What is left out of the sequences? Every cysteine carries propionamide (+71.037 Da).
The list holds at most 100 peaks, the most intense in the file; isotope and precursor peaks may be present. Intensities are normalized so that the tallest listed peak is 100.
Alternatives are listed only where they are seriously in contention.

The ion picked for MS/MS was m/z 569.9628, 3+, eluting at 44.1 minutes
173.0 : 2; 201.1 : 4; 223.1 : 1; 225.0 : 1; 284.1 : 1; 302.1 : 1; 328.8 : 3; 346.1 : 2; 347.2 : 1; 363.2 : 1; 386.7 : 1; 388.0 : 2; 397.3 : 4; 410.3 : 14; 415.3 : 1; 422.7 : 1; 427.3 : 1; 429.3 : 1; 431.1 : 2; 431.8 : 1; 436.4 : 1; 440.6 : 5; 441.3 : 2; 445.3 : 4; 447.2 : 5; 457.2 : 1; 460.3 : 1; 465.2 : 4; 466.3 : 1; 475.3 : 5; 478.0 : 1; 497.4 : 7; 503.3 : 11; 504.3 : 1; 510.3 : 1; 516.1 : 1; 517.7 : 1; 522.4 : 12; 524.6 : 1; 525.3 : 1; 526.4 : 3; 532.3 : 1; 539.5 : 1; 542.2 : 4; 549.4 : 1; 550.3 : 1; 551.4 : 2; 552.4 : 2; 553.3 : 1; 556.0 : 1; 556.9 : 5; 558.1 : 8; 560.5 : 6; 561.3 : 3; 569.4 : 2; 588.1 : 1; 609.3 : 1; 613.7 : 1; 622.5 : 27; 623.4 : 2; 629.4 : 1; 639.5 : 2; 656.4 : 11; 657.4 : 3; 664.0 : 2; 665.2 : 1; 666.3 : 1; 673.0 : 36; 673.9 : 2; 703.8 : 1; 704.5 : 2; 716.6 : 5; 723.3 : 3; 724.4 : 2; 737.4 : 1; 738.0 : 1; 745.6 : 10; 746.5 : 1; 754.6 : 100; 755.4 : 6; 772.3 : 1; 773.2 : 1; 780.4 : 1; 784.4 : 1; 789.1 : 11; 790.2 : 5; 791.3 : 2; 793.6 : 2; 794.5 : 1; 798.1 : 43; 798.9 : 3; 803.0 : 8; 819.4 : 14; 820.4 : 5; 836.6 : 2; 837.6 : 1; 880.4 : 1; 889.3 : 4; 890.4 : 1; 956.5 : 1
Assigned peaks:
- y6, 656.4
- y6^2, 328.8
- y7^2, 397.3
- y9^2, 522.4
- y11^2, 622.5
- y12^2, 673.0
- y13^2, 754.6
- y13^3, 503.3
- y14^2, 798.1
- b2, 201.1
- b4, 465.2
- y13-H2O^2, 745.6
- y14-H2O^2, 789.1
- b3-H2O, 346.1
- b4-H2O, 447.2
- b4+i, 466.3
- y6+i, 657.4
Suggested sequence: ISYTLSYSHPVLGDR
Conf.: near certain, 99%
Formula: C77H118N20O24
Precursor mass error: +2.2 ppm
Intensity explained: 59%
Measured neutral mass: 1706.867 Da
Residues the ladder does not order: L5-S6, Y7-S8, P10-R15

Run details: Conditions of this sample: run type: fraction series; organism: Methanosaeta and Candidatus Velamenicoccus archaeovorus (enrichment culture); material: cells; medium: methanogenic medium with limonene as carbon source; extract: 10 000 S pellet (10kS cells); fraction: gel slice 02. Cleaved with trypsin. The mass spectrometer used was LTQ Orbitrap Velos, with CID as the fragmentation method. Fragments were measured at unit resolution, so match them within 0.5 m/z.